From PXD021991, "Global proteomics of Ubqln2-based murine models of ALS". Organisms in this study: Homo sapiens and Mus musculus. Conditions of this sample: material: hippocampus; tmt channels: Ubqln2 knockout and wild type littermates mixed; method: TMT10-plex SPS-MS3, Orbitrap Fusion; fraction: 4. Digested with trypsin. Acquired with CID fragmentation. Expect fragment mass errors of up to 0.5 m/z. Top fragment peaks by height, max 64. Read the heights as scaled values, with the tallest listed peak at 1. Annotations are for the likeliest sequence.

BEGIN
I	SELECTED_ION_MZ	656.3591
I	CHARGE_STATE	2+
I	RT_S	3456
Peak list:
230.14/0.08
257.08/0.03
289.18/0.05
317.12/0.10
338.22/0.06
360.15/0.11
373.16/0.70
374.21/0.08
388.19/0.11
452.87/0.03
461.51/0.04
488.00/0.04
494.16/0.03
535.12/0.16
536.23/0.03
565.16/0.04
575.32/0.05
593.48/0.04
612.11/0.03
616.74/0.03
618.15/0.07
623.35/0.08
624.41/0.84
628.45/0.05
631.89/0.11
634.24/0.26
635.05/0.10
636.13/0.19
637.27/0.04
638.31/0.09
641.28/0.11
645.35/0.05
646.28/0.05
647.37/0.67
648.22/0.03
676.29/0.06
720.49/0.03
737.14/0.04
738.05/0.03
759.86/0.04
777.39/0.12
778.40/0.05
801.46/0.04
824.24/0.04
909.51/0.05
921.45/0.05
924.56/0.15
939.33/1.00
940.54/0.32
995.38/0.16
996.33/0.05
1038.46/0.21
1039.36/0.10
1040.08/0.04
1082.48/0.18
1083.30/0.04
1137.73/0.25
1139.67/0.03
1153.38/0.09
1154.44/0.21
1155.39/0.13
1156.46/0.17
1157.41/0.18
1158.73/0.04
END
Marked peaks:
257.08	y2-NH3
289.18	a1
317.12	b1
360.15	a2
373.16	y3
374.21	y3+i
388.19	b2
535.12	b3
536.23	b3+i
575.32	y5
618.15	b4-H2O
636.13	b4
637.27	b4+i
647.37	p-H2O²⁺
676.29	y6
737.14	b5
777.39	y7
778.40	y7+i
824.24	b6
921.45	b7-H2O
924.56	y8
939.33	b7
995.38	y9
996.33	y9+i
1038.46	b8
1039.36	b8+i
1137.73	b9
Potential peptides:
- (+229.16)-SAFTTSDVVR	99%
Molecular formula: C54[13C]4H95N14[15N]O19
Calculated mass: 1310.7033 Da
Error: +0.2 ppm
Intensity explained: 55%
Bond coverage: 9 of 9
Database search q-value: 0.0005